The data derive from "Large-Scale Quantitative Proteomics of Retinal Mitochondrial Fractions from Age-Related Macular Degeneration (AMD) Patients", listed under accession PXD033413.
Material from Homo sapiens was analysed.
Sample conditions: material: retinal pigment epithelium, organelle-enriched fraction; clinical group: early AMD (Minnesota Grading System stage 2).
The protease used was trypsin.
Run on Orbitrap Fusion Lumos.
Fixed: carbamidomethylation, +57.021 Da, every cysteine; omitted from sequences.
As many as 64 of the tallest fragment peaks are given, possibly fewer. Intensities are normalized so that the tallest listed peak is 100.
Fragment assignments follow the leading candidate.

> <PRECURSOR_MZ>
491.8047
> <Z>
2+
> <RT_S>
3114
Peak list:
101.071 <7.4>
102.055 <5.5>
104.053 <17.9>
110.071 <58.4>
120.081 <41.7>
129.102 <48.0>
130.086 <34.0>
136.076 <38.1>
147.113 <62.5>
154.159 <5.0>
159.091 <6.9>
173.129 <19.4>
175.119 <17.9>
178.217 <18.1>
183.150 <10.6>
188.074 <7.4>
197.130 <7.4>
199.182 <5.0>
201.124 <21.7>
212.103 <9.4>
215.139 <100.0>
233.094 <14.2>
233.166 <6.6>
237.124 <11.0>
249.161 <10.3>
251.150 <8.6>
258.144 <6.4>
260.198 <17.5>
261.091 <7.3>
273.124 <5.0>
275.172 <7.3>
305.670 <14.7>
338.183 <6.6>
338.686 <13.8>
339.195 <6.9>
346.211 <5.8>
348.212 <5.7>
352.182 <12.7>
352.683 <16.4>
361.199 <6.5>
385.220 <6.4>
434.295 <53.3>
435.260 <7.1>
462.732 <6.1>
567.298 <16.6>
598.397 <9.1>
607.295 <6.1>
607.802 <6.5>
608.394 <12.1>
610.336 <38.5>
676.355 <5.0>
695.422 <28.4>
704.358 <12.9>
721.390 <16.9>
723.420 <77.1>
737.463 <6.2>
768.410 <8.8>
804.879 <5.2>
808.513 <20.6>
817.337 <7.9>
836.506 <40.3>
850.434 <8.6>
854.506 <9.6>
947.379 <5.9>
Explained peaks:
- y1+ +K, 147.113
- y2+ +L, 260.198
- y5+ +PQL, 598.397
- y7+ +QQ, 854.506
- b3+ +KQQ, 385.220
- b5+ +PQ, 610.336
- b5++, 305.670
- b6+ +L, 723.420
- b7+ +L, 836.506
- y1-H2O+, 129.102
- y1-NH3+, 130.086
- a6+, 695.422
- a7+, 808.513
- imm(Q), 101.071
Peptide call: KQQPQLLK (prob. 90%)
Elemental formula: C44H79N13O12; Theoretical neutral mass: 981.5971 Da; Matched intensity: 36%; Cleavages seen: 5 of 7; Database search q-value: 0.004; Protein's organism: Homo sapiens; Residues whose order the peaks leave open: P4-Q5